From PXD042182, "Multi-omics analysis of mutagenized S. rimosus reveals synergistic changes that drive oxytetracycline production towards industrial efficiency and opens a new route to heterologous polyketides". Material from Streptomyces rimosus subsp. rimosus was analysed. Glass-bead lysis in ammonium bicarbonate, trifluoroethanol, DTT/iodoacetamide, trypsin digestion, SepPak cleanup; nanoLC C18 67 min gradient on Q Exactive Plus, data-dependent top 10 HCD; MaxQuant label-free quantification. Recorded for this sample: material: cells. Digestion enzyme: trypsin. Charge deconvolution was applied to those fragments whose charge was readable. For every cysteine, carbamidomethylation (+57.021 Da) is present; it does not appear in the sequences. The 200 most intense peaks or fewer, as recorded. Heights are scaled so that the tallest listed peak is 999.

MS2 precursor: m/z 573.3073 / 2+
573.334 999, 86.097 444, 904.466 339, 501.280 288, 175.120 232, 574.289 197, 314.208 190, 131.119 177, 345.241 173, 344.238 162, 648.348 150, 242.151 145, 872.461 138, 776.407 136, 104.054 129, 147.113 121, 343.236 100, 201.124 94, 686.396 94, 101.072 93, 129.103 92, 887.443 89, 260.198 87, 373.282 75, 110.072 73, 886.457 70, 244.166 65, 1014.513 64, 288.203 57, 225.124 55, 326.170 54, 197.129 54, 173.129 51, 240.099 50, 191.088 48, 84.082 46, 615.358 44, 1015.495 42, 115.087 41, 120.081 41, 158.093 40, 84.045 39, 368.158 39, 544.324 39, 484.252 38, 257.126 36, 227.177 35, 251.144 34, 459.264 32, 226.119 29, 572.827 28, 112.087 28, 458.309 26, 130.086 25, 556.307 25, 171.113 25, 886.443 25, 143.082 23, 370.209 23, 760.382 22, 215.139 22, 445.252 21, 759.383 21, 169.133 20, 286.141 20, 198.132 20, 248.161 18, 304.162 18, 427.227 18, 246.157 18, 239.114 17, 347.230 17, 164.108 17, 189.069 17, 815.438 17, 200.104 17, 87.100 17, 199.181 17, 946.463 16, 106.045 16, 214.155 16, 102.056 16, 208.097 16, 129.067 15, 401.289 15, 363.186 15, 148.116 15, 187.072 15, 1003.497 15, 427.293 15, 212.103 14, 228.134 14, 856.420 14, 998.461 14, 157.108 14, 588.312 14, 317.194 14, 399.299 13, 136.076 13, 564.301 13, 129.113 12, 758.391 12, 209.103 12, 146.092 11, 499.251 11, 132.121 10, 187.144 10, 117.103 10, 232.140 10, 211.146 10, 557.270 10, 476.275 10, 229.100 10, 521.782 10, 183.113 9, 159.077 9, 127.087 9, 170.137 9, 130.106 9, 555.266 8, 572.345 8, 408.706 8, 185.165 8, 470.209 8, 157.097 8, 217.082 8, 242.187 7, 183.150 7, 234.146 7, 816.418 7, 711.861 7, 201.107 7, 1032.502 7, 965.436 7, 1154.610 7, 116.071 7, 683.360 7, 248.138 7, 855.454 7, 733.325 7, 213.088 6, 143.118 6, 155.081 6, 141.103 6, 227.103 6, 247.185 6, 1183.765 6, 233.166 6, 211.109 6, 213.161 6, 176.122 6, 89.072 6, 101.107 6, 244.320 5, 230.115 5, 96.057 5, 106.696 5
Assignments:
- 175.120: y1
- 501.280: y4
- 251.144: y4++
- 648.348: y5
- 776.407: y6
- 904.466: y7
- 242.151: b2
- 370.209: b3
- 157.108: y1-H2O
- 158.093: y1-NH3
- 484.252: y4-NH3
- 758.391: y6-H2O
- 759.383: y6-NH3
- 886.457: y7-H2O
- 887.443: y7-NH3
- 1014.513: y8-H2O
- 1015.495: y8-NH3
- 225.124: b2-NH3
- 214.155: a2
- 564.301: p-H2O++
- 212.103: internal-QT-H2O
- 226.119: internal-PQ
- 230.115: internal-QT
- 257.126: internal-QQ
- 84.045: immonium Q-NH3
- 86.097: immonium L/I
- 101.072: immonium Q
- 112.087: immonium R-NH3
- 120.081: immonium F
- 129.113: immonium R
- 87.100: immonium L/I M+1
- 176.122: y1 M+1
Putative peptide: LQQQFPQTR, probability 0.99
Modifications: none
Chemical formula: C50H80N16O15
Monoisotopic mass: 1144.5989 Da
Error: +1.0 ppm
Share of listed intensity explained: 35%
Bonds covered: 5 of 8
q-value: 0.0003
Protein match: Alanine racemase (SRIMR7_19595, A0ABY3Z3F9)
Residues: 191-199
Organism: Streptomyces rimosus
Precursor neutral mass: 1144.600 Da